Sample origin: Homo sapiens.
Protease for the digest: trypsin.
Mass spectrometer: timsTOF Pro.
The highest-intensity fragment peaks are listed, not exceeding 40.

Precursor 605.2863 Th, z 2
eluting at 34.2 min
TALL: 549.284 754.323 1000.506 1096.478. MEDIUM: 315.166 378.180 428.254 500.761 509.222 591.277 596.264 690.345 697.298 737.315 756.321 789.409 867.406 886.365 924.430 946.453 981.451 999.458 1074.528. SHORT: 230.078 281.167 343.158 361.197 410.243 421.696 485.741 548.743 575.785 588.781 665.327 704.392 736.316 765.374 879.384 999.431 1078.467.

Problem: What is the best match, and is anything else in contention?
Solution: LN[Deamidated]GGLGTSMGC[Propionamide]K
Probability: 99%
Could also be: none

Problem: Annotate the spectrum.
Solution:
754.32 y7
1096.48 y11
697.30 y6
509.22 y4
378.18 y3
981.45 y10
924.43 y9
315.17 a4
867.41 y8
343.16 b4
230.08 internal-N[Deamidated]GG
1078.47 y11-H2O
548.74 y11^2
736.32 y7-H2O

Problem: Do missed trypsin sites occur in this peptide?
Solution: Zero.

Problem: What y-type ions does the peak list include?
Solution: y3, y4, y6, y7, y8, y9, y10 and y11.

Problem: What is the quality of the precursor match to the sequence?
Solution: The error is +4.2 ppm, given a calculated m/z of 605.2837.